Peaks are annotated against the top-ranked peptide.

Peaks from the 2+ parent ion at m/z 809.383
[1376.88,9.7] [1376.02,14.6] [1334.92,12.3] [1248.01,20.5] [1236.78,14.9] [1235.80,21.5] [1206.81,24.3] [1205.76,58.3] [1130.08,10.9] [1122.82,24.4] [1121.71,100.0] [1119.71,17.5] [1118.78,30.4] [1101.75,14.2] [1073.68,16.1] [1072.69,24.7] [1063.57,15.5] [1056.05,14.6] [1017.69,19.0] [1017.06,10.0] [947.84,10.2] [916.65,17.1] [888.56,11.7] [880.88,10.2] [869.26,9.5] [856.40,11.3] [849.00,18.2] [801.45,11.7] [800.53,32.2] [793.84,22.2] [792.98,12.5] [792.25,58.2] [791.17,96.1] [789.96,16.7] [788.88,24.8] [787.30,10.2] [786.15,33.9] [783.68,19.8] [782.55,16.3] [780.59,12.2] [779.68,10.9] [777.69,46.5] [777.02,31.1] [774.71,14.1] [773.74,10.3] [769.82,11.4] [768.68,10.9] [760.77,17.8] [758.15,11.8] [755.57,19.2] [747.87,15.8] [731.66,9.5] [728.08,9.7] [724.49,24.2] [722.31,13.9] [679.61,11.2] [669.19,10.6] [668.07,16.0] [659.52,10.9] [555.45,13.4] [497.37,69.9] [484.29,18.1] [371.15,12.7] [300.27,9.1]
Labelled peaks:
371.15 y4+
484.29 y5+ +L
555.45 y6+ +A
916.65 y9+ +DM[Oxidation]V
1017.69 y10+ +T
1118.78 y11+ +T
1205.76 y12+ +S
1376.02 y14+ +GL
300.27 b3+ +NQG
1063.57 b10+
1334.92 b13+ +ALS
800.53 parent-H2O++
1119.71 y11+ iso1
1206.81 y12+ iso1
1376.88 y14+ iso1
First choice: NQGLSTTDM[Oxidation]VALSGAH (prob. 99%)
Modifications: oxidation on M9
Chemical formula: C65H108N20O26S
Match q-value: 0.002
Termini: one end was not made by the enzyme

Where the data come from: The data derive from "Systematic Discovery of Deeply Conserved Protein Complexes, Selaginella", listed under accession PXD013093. The sample derives from Selaginella moellendorffii. Experimental condition: run type: fraction series; material: green tissue; extract: native protein extract, size exclusion chromatography; fraction: SEC fraction 33. Peptides were generated by digestion with trypsin. Instrument | Orbitrap Fusion Lumos. Fragment masses are of low resolution, good to about 0.5 m/z.